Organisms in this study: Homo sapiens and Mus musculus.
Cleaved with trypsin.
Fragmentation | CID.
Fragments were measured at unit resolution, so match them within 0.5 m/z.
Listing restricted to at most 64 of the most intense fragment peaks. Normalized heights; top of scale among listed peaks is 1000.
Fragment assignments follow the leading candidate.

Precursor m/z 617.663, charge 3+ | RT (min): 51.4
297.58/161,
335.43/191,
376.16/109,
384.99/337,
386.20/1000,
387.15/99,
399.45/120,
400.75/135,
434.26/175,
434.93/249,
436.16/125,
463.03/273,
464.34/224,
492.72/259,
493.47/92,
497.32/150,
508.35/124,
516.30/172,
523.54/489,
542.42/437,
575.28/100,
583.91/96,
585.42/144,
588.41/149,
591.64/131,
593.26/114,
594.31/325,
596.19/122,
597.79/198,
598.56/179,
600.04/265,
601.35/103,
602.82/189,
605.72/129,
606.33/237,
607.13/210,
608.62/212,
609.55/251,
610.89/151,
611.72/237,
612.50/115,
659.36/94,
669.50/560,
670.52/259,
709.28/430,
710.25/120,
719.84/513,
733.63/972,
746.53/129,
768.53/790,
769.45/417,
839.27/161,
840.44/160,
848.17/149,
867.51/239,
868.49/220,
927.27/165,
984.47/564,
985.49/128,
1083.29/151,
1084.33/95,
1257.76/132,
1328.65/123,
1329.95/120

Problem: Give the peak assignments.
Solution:
386.20	y(3) +PNR
594.31	y(5) +AH
709.28	y(6) +D
840.44	y(7) +M
464.34	y(8)++ +S
984.47	y(9) +G
492.72	y(9)++
542.42	y(10)++ +V
719.84	y(14)++
669.50	b(5)
768.53	b(6) +V
384.99	b(6)++
867.51	b(7) +V
463.03	b(8)++ +G
1257.76	b(11) +SMD
1328.65	b(12) +A
733.63	b(13)++ +H
839.27	b(15)++ +PN
497.32	b(9)-H2O++
611.72	precursor-H2O+++
387.15	y(3) iso1
670.52	b(5) iso1
710.25	y(6) iso1
769.45	b(6) iso1
985.49	y(9) iso1

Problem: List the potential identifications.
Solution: (tmt)-PSIAAVVGSMDAHPNR
Estimated confidence: almost certain
Could also be: nothing close

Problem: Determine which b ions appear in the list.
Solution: b5, b6, b7, b8, b11, b12, b13 and b15.

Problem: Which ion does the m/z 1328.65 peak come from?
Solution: Ion: b(12). m/z: 1328.65. Corresponds to the first 12 residues (PSIAAVVGSMDA), charge 1+.

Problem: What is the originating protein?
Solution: Protein argonaute-2 (AGO2, Q9UKV8, Homo sapiens), residues 609 to 624 (other genes whose proteins hold it: 1).

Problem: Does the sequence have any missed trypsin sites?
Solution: It has none.